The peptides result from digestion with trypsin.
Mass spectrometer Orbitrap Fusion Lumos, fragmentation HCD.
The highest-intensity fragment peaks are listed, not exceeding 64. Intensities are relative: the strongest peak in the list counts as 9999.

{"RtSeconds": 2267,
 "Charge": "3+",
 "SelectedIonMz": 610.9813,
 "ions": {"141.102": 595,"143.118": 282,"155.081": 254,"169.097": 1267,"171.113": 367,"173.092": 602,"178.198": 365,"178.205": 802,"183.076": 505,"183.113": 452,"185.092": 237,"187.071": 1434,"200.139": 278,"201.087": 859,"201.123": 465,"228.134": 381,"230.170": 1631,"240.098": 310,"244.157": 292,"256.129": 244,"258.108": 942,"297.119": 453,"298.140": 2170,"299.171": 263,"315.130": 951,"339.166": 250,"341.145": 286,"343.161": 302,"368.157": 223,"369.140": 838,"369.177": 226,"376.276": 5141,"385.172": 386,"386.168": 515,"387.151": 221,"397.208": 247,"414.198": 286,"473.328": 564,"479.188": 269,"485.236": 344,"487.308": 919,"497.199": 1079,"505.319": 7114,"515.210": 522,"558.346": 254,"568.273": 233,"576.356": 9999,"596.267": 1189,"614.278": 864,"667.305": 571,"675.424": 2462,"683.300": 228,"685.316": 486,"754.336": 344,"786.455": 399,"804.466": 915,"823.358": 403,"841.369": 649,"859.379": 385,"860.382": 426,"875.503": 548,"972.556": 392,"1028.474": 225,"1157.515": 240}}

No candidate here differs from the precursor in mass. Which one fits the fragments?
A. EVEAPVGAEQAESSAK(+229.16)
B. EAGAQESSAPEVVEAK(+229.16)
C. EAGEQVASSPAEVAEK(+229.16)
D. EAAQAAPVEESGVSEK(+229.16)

Option C, EAGEQVASSPAEVAEK(+229.16).

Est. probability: 0.99
Identified fragments: y(3) at 576.356, y(2) at 505.319, y(1) at 376.276, y(4) at 675.424, internal PAE at 298.140, whole tag at 230.170, internal GE at 187.071, internal PA at 169.097, b(6)-H2O at 596.267, b(5)-H2O at 497.199, internal GEQ at 315.130, b(3) at 258.108, y(2)-H2O at 487.308, y(5) at 804.466, b(6) at 614.278, b(2) at 201.087, b(4)-H2O at 369.140, b(9)-H2O at 841.369, a(2) at 173.092, internal PA-CO at 141.102, b(7)-H2O at 667.305, y(6) at 875.503, b(5) at 515.210, internal AGEQ at 386.168, b(2)-H2O at 183.076, b(7) at 685.316, internal GEQ-H2O at 297.119, b(9) 13C at 860.382, y(5)-H2O at 786.455, y(7) at 972.556, internal SPAE at 385.172, b(9) at 859.379, internal QV at 228.134, internal VA at 171.113, b(8)-H2O at 754.336, b(3)-H2O at 240.098, internal ASSP at 343.161, y(2)-H2O 2+ at 244.157, internal GEQV at 414.198, internal VA-CO at 143.118, internal QV-CO at 200.139, internal QVA at 299.171, y(3)-H2O at 558.346, internal PAEV at 397.208, internal SPA at 256.129, internal SP at 185.092, b(4) at 387.151